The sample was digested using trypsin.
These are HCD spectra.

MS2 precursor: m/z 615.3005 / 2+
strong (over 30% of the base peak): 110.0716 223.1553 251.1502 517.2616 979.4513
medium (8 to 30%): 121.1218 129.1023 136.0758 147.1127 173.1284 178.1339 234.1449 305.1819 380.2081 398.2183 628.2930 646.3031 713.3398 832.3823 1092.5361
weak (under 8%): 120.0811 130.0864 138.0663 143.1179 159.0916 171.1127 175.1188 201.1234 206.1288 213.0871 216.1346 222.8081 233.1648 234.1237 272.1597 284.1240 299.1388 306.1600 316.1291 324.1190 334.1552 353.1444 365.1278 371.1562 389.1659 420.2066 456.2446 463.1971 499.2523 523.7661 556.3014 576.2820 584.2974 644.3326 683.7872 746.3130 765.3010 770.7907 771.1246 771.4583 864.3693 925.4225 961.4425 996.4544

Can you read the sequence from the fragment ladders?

The precursor at m/z 615.3005, charge 2+, has a neutral mass of 1228.586 Da.

y series | from C-terminus | start H2O + H+ (19.018):
y1 147.1127: +128.0949 = K
y2 234.1449: +87.0322 = S
y3 305.1819: +71.0370 = A
y4 420.2066: +115.0247 = D
y5 517.2616: +97.0550 = P
y6 646.3031: +129.0415 = E
y7 832.3823: +186.0792 = W
y8 979.4513: +147.0690 = F
y9 1092.5361: +113.0848 = L/I
Delta mass, final y ion to intact peptide (MH+): 137.06 = H

Start at 1.007 (a proton) and follow the b series from the N-terminus:
b2 251.1502: +250.1429 = a gap consistent with H + L/I
b3 398.2183: +147.0681 = F
b4 584.2974: +186.0791 = W
b5 713.3398: +129.0424 = E
b7 925.4225: +212.0827 = a gap consistent with D + P
b8 996.4544: +71.0319 = A
Taking water and the last b ion from MH+ leaves 215.13 = a gap consistent with K + S

The matched peptide reads HIFWEPDASK and has a calculated mass of 1228.588 Da. The ladders do not distinguish L from I.

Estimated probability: 99%
Matched peaks: y1 at 147.11, y2 at 234.14, y3 at 305.18, y4 at 420.21, y5 at 517.26, y6 at 646.30, y7 at 832.38, y8 at 979.45, y9 at 1092.54, b2 at 251.15, b3 at 398.22, b4 at 584.30, b5 at 713.34, b7 at 925.42, b8 at 996.45, y1-H2O at 129.10, y1-NH3 at 130.09, y2-H2O at 216.13, y5-H2O at 499.25, y6-H2O at 628.29, y8-H2O at 961.44, b3-H2O at 380.21, a2 at 223.16, a4 at 556.30, internal PD at 213.09, internal PDA at 284.12, internal FW-CO at 306.16, internal WE at 316.13, internal FW at 334.16, internal PDAS at 371.16, internal FWE at 463.20, internal IFWE at 576.28, imm H at 110.07, imm F at 120.08, imm W at 159.09